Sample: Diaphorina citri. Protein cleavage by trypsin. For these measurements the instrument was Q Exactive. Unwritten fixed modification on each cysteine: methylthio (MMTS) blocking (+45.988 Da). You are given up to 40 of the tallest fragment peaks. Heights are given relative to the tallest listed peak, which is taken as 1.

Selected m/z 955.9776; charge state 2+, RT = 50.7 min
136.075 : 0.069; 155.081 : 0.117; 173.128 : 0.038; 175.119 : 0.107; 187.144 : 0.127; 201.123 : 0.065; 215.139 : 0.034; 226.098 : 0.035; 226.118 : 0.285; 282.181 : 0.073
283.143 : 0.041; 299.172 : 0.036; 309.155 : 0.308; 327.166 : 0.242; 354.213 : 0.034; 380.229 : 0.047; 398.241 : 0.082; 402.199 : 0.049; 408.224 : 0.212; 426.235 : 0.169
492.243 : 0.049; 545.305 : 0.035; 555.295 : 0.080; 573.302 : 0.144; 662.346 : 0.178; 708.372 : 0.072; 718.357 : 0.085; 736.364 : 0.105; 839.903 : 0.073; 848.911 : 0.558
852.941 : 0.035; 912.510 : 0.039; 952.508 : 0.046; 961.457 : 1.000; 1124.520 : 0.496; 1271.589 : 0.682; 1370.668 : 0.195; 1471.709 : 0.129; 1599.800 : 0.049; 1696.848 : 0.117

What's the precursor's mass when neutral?
A neutral mass of 1909.941 Da follows from (m/z − 1.00728) × 2.

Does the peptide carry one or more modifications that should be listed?
No.

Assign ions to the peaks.
175.12 y1 +R, 492.24 y4 +STE, 662.35 y6 +AV, 961.46 y9 +PSD, 1124.52 y10 +Y, 1271.59 y11 +F, 1370.67 y12 +V, 1471.71 y13 +T, 736.36 y13++, 848.91 y16++ +PGA, 215.14 b2 +TI, 573.30 y5-H2O, 839.90 y16-H2O++, 187.14 a2, 155.08 internal PG, 173.13 internal TV-CO, 201.12 internal TV, 226.12 internal PGA, 327.17 internal PGAT, 426.24 internal PGATV, 136.08 immonium Y

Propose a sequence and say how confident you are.
TIPGATVFYPSDAVSTER (near certain, 99%)

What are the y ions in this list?
y1, y4, y6, y9, y10, y11, y12, y13 and y16.

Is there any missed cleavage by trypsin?
No missed cleavages.

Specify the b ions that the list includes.
b2.

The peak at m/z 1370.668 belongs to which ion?
What appears at m/z 1370.668 is y12, namely the last 12 residues (VFYPSDAVSTER), charge 1+.